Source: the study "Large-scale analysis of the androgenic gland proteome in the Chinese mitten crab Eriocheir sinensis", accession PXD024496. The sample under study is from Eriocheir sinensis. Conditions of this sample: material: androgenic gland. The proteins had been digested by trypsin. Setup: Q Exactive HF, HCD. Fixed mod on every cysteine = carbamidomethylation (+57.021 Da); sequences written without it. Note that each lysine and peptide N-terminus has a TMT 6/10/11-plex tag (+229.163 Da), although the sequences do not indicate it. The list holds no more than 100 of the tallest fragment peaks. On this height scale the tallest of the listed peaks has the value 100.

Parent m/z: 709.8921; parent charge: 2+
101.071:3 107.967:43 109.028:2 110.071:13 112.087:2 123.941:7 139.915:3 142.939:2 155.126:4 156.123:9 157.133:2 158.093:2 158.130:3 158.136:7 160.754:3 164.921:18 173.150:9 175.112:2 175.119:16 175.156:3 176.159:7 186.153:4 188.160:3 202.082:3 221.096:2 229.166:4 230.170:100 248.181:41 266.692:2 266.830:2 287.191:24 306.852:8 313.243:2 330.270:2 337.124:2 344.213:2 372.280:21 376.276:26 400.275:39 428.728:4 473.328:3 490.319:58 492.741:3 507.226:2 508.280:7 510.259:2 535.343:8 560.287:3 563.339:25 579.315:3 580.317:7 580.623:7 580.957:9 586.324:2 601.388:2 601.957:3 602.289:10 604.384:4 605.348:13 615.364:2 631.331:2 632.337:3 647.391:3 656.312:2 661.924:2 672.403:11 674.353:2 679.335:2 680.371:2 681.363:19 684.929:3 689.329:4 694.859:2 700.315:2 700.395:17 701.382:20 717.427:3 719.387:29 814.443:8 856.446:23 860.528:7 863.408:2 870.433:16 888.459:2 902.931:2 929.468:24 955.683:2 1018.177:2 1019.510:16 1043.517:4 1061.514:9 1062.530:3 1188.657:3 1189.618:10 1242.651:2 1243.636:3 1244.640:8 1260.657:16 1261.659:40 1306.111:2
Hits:
1. GIYHNDNK | 99%
Mods: only the fixed ones | Molecular formula: C57[13C]8H101N15[15N]2O18 | Precursor mass error: -1.6 ppm | Intensity explained: 50% | Bond coverage: 7 of 7 | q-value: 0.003 | Source protein: Arginine kinase (Q9NH48) | Position in protein: 209-216 | Stretches of unproven order: none
Peaks accounted for:
376.276  y1
490.319  y2
605.348  y3
719.387  y4
856.446  y5
428.728  y5^2
1019.510  y6
510.259  y6^2
287.191  b1
400.275  b2
563.339  b3
700.395  b4
814.443  b5
929.468  b6
1043.517  b7
372.280  a2
535.343  a3
672.403  a4
701.382  precursor-NH3^2
110.071  Imm-H
230.170  intact tag